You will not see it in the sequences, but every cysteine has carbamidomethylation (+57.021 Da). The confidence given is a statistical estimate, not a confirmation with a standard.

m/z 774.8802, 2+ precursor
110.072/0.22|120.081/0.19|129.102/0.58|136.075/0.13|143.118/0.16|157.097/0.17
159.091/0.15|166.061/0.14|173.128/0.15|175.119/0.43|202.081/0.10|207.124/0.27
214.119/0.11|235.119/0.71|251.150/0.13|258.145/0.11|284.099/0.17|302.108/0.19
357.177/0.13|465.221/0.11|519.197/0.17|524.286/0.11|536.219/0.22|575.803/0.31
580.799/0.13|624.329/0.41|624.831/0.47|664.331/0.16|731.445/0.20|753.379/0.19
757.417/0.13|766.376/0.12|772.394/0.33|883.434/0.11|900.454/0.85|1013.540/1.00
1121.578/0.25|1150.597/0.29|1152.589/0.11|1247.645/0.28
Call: [Carbamyl]-GSNPHLQTFTFTR
P(correct): 99%
Close rivals: nothing close
Modified residues: carbamylation on the N-terminus
Error: -1.4 ppm
Protein: Extended synaptotagmin-1 (ESYT1, Q9BSJ8)
Taxon: Homo sapiens
Neutral mass: 1547.746 Da
Order not fixed by the main ion series: G1-N3, T8-F9, T10-T12
Identified fragments: [(110.072, "imm. H"), (120.081, "imm. F"), (175.119, "y1"), (202.081, "int SN"), (207.124, "int PH-CO"), (235.119, "int PH"), (251.150, "int HL"), (284.099, "b3-H2O"), (302.108, "b3"), (519.197, "b5-NH3"), (524.286, "y4"), (536.219, "b5"), (575.803, "y9²⁺"), (624.329, "y10²⁺"), (624.831, "y10²⁺ 13C"), (772.394, "y6"), (883.434, "y7-NH3"), (900.454, "y7"), (1013.540, "y8"), (1150.597, "y9"), (1247.645, "y10")]

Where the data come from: Origin (species): Homo sapiens. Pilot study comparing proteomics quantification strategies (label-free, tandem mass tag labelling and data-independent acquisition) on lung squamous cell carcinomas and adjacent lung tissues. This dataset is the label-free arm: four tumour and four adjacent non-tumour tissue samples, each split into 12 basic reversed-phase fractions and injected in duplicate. The sample: material: lung tissue; clinical group: lung squamous cell carcinoma tumor; method: label-free LC-MS/MS, Q Exactive, basic reversed-phase fractionation; fraction: bRPLC fraction 01. The proteins had been digested by trypsin. The experiment used HCD for fragmentation.